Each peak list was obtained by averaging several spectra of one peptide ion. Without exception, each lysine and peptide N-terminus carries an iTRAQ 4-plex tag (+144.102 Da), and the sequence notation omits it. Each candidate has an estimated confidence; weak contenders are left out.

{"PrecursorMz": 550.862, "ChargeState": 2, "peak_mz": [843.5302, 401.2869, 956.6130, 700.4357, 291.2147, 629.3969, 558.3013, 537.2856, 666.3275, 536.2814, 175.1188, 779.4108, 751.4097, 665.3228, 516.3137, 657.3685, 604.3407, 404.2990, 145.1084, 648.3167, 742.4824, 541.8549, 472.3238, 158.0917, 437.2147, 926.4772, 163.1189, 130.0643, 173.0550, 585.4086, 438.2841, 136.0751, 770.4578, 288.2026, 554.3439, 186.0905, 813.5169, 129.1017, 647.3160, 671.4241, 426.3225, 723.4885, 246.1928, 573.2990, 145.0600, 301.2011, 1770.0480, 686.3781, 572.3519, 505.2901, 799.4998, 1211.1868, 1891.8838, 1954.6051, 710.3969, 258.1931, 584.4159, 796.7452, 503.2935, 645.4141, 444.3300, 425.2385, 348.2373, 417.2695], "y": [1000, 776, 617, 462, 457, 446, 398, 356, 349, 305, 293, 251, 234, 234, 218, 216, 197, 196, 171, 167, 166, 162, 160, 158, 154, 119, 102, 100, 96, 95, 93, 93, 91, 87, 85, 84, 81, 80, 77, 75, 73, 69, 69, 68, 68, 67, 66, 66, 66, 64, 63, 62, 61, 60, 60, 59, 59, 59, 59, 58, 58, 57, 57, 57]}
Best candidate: ITILDLLR
Probability: 0.99
PTMs: only the fixed ones
Calculated monoisotopic mass: 1099.7087 Da
Share of listed intensity explained: 40%
Matched peaks:
145.1084  intact tag
158.0917  y1-NH3
175.1188  y1
258.1931  b1
288.2026  y2
401.2869  y3
444.3300  a3
472.3238  b3
516.3137  y4
541.8549  parent-H2O++
585.4086  b4
629.3969  y5
700.4357  b5
742.4824  y6
813.5169  b6
843.5302  y7

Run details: This one is from Plasmodium falciparum. For these spectra the fragmentation method was HCD.